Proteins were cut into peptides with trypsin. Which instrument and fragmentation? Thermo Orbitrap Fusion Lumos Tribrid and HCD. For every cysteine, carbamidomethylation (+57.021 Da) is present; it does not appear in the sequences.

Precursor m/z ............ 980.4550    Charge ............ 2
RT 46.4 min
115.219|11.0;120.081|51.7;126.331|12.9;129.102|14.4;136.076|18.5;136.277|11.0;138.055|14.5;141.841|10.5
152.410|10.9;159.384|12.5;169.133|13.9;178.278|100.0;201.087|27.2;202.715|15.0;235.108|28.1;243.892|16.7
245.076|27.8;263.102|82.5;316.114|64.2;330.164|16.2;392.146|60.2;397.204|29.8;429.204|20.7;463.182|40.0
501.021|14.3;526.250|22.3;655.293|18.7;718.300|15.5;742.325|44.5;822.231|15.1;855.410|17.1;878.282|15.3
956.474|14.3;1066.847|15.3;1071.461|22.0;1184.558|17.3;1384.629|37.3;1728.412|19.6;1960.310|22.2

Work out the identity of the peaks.
mz,ion
397.204,y3 +SYK
526.250,y4 +E
655.293,y5 +E
742.325,y6 +S
855.410,y7 +L
1184.558,y10 +LDT
263.102,b2 +FD
392.146,b3 +E
463.182,b4 +A
129.102,y1-H2O
235.108,a2
201.087,internal EA
245.076,internal DE
316.114,internal DEA
330.164,internal LDT
120.081,Imm-F
136.076,Imm-Y

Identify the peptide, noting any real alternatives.
FDEAIAELDTLSEESYK
Confidence in the match: 99%

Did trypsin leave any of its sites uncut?
Zero missed sites.

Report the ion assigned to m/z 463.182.
m/z 463.182, ion b4, the first 4 residues (FDEA), charge 1+.